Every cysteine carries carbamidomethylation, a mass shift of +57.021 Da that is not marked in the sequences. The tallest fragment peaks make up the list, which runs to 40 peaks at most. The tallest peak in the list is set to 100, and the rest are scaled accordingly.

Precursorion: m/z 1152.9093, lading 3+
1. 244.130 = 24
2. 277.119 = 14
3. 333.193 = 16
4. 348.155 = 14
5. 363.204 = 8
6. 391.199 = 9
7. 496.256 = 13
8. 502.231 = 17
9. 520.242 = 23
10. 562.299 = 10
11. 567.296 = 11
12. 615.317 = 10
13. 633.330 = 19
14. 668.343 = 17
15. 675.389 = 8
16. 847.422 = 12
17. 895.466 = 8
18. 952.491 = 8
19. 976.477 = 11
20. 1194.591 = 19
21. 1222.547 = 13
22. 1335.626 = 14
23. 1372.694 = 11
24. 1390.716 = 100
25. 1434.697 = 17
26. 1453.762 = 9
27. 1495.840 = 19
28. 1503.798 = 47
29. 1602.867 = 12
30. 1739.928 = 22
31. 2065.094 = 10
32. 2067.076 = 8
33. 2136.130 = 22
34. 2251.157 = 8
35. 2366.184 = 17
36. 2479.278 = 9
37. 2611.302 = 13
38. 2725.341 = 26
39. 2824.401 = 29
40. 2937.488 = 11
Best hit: TAAFEIVDMLDDAPDIHVLPVGNAGNITAYWK (99%)
Share of listed intensity explained: 85%
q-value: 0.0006
Protein match: Threonine synthase (thrC2, A0ABY3YYI6)
Neutral mass: 3455.706 Da
Peak identities: 333.193: y2 | 496.256: y3 | 567.296: y4 | 668.343: y5 | 895.466: y7 | 952.491: y8 | 1194.591: y11 | 1390.716: y13 | 1503.798: y14 | 1602.867: y15 | 1739.928: y16 | 2065.094: y19 | 2136.130: y20 | 2251.157: y21 | 2366.184: y22 | 2479.278: y23 | 2725.341: y25 | 2824.401: y26 | 2937.488: y27 | 244.130: b3 | 391.199: b4 | 520.242: b5 | 633.330: b6 | 847.422: b8 | 1372.694: y13-H2O | 502.231: b5-H2O | 615.317: b6-H2O | 363.204: a4 | 277.119: FE internal | 348.155: AFE internal | 562.299: PDIHV internal | 675.389: PDIHVL internal

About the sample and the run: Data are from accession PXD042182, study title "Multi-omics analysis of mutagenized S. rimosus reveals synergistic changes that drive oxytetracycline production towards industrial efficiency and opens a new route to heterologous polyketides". Sample species: Streptomyces rimosus subsp. rimosus. Sample conditions: material: cells. Enzyme: trypsin. Spectra were acquired on Q Exactive HF. Processing: isotope clusters collapsed and converted to charge 1; other peaks left as measured.